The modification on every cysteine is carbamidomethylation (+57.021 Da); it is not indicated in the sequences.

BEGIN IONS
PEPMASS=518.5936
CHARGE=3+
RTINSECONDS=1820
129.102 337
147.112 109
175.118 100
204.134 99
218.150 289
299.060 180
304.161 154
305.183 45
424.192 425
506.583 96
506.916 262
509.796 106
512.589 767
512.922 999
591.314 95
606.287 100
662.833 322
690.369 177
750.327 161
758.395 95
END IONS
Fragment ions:
| m/z | ion |
|---|---|
| 175.118 | y1 +R |
| 304.161 | y2 +E |
| 750.327 | y6 |
| 424.192 | y7 2+ +P |
| 606.287 | y10 2+ +ARH |
| 662.833 | y11 2+ +I |
| 690.369 | b6-NH3 |
| 512.589 | precursor-H2O 3+ |
| 512.922 | precursor-NH3 3+ |
Proposed sequence: QTIARHPSETEER
Estimated confidence: almost certain, 99%
PTMs: none; Elemental formula: C63H104N22O24; Calculated monoisotopic mass: 1552.7594 Da; Source protein: YaeQ family protein (PP_1476, Q88MU2); Position in protein: 27-39; Taxon: Pseudomonas putida; Neutral mass: 1552.759 Da; Residues the ladder does not order: Q1-T2, A4-H6, S8-E11

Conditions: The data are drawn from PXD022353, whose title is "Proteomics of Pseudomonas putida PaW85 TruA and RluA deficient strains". The biological material was derived from Pseudomonas putida KT2440. Recorded for this sample: strain: PaW85 (KT2440 isogenic); material: whole cells; genotype: rluA deletion; medium: M9 glucose + casamino acids; time: mid-log phase. Proteolytic enzyme: trypsin. What were the spectra measured on? LTQ Orbitrap XL.